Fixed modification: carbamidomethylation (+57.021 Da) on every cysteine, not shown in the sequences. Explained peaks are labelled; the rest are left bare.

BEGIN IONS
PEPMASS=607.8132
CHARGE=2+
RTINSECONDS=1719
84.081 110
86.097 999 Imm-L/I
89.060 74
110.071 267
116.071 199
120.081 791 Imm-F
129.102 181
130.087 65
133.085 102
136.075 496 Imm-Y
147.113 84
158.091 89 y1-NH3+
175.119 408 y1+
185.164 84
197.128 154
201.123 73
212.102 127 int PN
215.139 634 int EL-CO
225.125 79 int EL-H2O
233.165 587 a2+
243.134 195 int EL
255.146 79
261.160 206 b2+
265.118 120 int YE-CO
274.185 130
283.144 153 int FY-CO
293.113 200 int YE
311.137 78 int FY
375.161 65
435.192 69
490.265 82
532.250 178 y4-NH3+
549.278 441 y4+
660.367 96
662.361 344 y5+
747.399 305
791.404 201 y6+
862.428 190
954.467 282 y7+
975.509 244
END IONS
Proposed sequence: IFYELPNYR, probability 99%
Molecular formula: C59H83N13O15
Calculated mass: 1213.6132 Da
Precursor error: -1.1 ppm
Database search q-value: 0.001
From protein: Gamma-crystallin S (Crygs, O35486)
Location: 138-146
Protein's organism: Mus musculus
Stretches of unproven order: I1-F2, P6-Y8

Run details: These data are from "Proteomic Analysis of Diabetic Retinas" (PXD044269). Sample origin: Mus musculus. The sample: strain: C57BL/6J; material: retina; extract: global proteome (no glycan enrichment). Enzymatic digestion was performed using trypsin. Mass spectrometer LTQ Orbitrap Velos, fragmentation HCD.